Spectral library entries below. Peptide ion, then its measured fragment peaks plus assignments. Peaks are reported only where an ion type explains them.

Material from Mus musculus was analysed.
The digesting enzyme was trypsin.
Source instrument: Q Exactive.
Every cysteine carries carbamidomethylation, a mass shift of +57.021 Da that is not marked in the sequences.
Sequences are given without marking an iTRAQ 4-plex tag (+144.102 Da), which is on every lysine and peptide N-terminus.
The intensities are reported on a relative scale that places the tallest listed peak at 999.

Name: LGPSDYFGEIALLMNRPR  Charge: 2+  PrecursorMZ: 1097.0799
• 120.080=83 <imm. F>
• 136.075=188 <imm. Y>
• 145.109=514 <whole tag>
• 175.119=301 <y1>
• 230.198=219 <a1>
• 258.193=288 <b1>
• 272.171=355 <y2>
• 300.118=98 <int. PSD>
• 315.215=87 <b2>
• 357.141=83 <int. GPSD>
• 371.192=68 <int. GEIA>
• 481.287=95 <b4-H2O>
• 499.300=85 <b4>
• 525.289=82 <y4-NH3>
• 614.327=999 <b5>
• 656.331=72 <y5-NH3>
• 749.392=87 <a6>
• 769.416=121 <y6-NH3>
• 777.392=191 <b6>
• 790.426=298 <y13++>
• 882.501=107 <y7-NH3>
• 953.534=127 <y8-NH3>
• 968.494=68 <y17++>
• 981.480=125 <b8>
• 1066.622=113 <y9-NH3>
• 1083.649=109 <y9>
• 1088.569=152 <p-NH3++>
• 1110.523=185 <b9>
• 1223.605=70 <b10>
• 1252.684=232 <y11-NH3>
• 1294.635=74 <b11>
• 1562.820=120 <y13-NH3>
How sure: 0.99

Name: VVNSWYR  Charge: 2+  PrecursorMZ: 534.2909
• 136.076=333 <imm. Y>
• 145.108=915 <whole tag>
• 158.092=169 <y1-NH3>
• 159.092=255 <imm. W>
• 175.119=687 <y1>
• 216.182=174 <a1>
• 244.177=290 <b1>
• 321.155=241 <y2-NH3>
• 338.183=95 <y2>
• 343.247=80 <b2>
• 457.289=109 <b3>
• 526.313=96 <b4-H2O>
• 544.322=217 <b4>
• 611.294=152 <y4>
• 708.309=108 <y5-NH3>
• 725.337=416 <y5>
• 824.405=999 <y6>
How sure: 0.99

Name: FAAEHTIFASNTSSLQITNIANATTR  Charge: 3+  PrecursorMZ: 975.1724
• 110.071=208 <imm. H>
• 120.081=87 <imm. F>
• 145.109=294 <whole tag>
• 158.092=117 <y1-NH3>
• 175.119=385 <y1>
• 214.155=92 <int. LQ-CO>
• 216.098=273 <int. NT>
• 239.113=91 <int. HT>
• 242.150=138 <int. LQ>
• 276.167=94 <y2>
• 292.177=106 <b1>
• 299.171=85 <int. NIA>
• 329.181=178 <int. SLQ>
• 350.680=508 <b5++>
• 363.215=127 <b2>
• 377.213=94 <y3>
• 392.198=671 <b6-H2O++>
• 401.204=844 <b6++>
• 434.252=335 <b3>
• 448.250=128 <y4>
• 448.741=269 <b7-H2O++>
• 457.746=306 <b7++>
• 531.281=315 <b8++>
• 535.301=112 <a4>
• 545.268=90 <y5-NH3>
• 562.293=222 <y5>
• 563.295=999 <b4>
• 566.800=159 <b9++>
• 567.301=160 <b9++ iso1>
• 601.311=128 <b10-H2O++>
• 633.332=482 <y6>
• 672.360=195 <a5>
• 700.353=442 <b5>
• 708.857=86 <b12-H2O++>
• 746.416=186 <y7>
• 783.391=424 <b6-H2O>
• 801.401=387 <b6>
• 860.458=272 <y8>
• 914.485=237 <b7>
• 961.506=704 <y9>
• 1061.554=181 <b8>
• 1074.590=383 <y10>
• 1132.590=115 <b9>
• 1185.627=116 <y11-NH3>
• 1202.647=305 <y11>
How sure: 0.99

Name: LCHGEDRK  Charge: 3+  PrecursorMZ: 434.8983
• 110.071=999 <imm. H>
• 133.043=86 <imm. C(cam)>
• 145.108=362 <whole tag>
• 195.087=76 <int. HG>
• 224.162=115 <y2++>
• 258.193=58 <b1>
• 270.101=59 <int. CH-CO>
• 278.145=162 <b3++>
• 281.674=288 <y3++>
• 291.215=533 <y1>
• 298.097=111 <int. CH>
• 306.657=58 <b4++>
• 374.706=85 <y5++>
• 429.226=65 <p-NH3+++>
• 430.291=66 <y2-NH3>
• 443.236=251 <y6++>
• 447.316=121 <y2>
• 514.740=56 <y7-NH3++>
• 523.251=232 <y7++>
• 527.287=70 <a3>
• 545.315=83 <y3-NH3>
• 562.345=67 <y3>
• 730.396=56 <y5-H2O>
• 731.378=124 <y5-NH3>
• 748.408=220 <y5>
• 885.464=117 <y6>
How sure: 0.99

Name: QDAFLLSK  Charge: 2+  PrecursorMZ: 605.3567
• 120.081=379 <imm. F>
• 145.109=990 <whole tag>
• 245.172=125 <a1>
• 273.168=282 <b1>
• 291.215=916 <y1>
• 334.140=171 <int. DAF>
• 378.247=999 <y2>
• 388.195=611 <b2>
• 459.232=466 <b3>
• 491.331=664 <y3>
• 596.845=323 <p-NH3++>
• 719.385=342 <b5>
• 751.484=318 <y5>
• 822.521=318 <y6>
• 937.549=290 <y7>
How sure: 0.99